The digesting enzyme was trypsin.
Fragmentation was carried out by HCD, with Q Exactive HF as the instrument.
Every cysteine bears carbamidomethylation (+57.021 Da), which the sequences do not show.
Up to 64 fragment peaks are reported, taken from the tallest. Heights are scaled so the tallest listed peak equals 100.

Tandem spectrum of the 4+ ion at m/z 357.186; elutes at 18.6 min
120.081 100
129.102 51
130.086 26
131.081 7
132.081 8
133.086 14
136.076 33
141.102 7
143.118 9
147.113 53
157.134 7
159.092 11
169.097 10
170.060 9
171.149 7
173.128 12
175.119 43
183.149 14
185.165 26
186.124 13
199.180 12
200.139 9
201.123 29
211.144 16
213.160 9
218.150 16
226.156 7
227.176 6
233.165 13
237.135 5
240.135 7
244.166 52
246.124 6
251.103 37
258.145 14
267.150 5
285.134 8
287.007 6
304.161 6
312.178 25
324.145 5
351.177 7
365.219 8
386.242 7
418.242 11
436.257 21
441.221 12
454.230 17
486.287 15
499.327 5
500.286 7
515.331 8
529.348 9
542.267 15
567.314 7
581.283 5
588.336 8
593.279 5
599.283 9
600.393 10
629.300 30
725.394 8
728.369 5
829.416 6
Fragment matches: 175.119: y1 +R | 312.178: y2 +H | 441.221: y3 +E | 542.267: y4 +T | 629.300: y5 +S | 728.369: y6 +V | 829.416: y7 +T | 186.124: a2 | 351.177: int NVH | 120.081: imm(F)
Top candidate: VNVHFTVSTEHR
Confidence: very strong, 99%
Close rivals: none
Molecular formula: C62H96N20O19 | Calculated mass: 1424.7161 Da | Share of listed intensity explained: 26% | Backbone bonds with an ion: 7 of 11 | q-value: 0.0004